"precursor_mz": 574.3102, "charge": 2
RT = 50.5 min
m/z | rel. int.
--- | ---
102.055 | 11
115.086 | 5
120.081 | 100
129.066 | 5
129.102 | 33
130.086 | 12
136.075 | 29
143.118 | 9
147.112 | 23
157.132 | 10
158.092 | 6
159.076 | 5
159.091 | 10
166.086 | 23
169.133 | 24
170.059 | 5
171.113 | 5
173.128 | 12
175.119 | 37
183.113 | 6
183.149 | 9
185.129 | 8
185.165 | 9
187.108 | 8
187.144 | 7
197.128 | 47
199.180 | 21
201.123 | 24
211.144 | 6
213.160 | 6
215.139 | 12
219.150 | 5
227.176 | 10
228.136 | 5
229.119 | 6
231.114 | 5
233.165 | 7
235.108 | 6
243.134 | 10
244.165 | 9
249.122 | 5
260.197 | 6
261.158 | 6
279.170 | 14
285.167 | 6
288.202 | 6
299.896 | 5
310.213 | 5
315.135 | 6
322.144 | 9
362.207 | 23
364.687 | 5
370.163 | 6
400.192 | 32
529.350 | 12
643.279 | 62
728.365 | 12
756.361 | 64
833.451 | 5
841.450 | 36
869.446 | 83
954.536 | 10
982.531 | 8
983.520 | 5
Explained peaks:
ion	m/z
y1 +F	166.086
y2 +I	279.170
b2 +RQ	285.167
b3 +D	400.192
b5 +NE	643.279
b5(2+)	322.144
b6 +I	756.361
b7 +L	869.446
b8 +I	982.531
y2-18	261.158
a6	728.365
a7	841.450
a8	954.536
imm E	102.055
imm F	120.081
Ranking:
1. RQDNEILIF (secure, 99%)
Theoretical neutral mass: 1146.6033 Da; Explained intensity: 47%; From protein: C-reactive protein (CRP, P02741); Termini: one end was not made by the enzyme; Residues whose order the peaks leave open: R1-Q2, N4-E5

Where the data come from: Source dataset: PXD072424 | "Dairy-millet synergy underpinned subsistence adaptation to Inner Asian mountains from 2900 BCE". Sample species: Homo sapiens. Recorded for this sample: material: dental calculus; extract: EDTA demineralization, FASP tryptic digest. The proteins underwent trypsin digestion. For these measurements the instrument was Q Exactive HF.